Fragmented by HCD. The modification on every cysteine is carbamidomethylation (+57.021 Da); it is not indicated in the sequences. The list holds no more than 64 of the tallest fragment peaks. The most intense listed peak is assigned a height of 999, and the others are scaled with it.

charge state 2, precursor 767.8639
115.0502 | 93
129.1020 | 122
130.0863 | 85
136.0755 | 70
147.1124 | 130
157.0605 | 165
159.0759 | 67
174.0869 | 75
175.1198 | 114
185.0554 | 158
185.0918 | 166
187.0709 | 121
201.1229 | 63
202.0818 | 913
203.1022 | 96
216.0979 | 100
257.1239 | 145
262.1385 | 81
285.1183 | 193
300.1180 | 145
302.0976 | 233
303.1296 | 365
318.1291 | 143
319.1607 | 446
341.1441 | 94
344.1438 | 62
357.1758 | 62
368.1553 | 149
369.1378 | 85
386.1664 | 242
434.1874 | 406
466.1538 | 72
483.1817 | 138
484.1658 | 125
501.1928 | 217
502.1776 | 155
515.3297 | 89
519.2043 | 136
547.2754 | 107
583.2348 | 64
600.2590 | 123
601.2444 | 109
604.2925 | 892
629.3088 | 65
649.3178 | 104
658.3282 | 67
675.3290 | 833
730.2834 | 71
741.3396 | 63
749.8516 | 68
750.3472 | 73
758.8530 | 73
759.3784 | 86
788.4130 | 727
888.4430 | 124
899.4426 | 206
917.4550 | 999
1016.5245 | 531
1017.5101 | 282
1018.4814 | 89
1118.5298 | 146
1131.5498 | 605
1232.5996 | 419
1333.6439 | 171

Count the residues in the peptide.
Peptide length = 15 residues.

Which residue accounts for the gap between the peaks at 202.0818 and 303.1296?
Observed 101.0478, residue mass 101.0477, matched to threonine (T).

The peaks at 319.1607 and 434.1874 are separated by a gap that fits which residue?
Peak-to-peak difference 115.0267; matches aspartate (D), residue mass 115.0269.

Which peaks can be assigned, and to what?
917.4550: y9
202.0818: b2
604.2925: y6
675.3290: y7
788.4130: y8
1131.5498: y11
1016.5245: y10
319.1607: y3
1232.5996: y12
434.1874: y4
303.1296: b3
386.1664: b4-H2O
501.1928: b5-H2O
899.4426: y9-H2O
285.1183: b3-H2O
1333.6439: y13
185.0918: int TT-H2O
185.0554: b2-NH3
502.1776: b5-NH3
300.1180: int TTD-H2O
318.1291: int TTD
519.2043: b5
147.1124: y1
600.2590: b6-H2O
129.1020: y1-H2O
601.2444: b6-NH3
547.2754: y5
216.0979: int NT
203.1022: int TT
130.0863: y1-NH3
262.1385: y2
174.0869: a2
758.8530: precursor-H2O²⁺
730.2834: b7-NH3
357.1758: int AGLD
344.1438: int DVE

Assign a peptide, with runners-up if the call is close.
{"SNTTDVELAGLDGDK": "confident"}

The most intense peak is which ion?
The identity of the m/z 917.4550 peak is y9: the last 9 residues (ELAGLDGDK), charge 1+.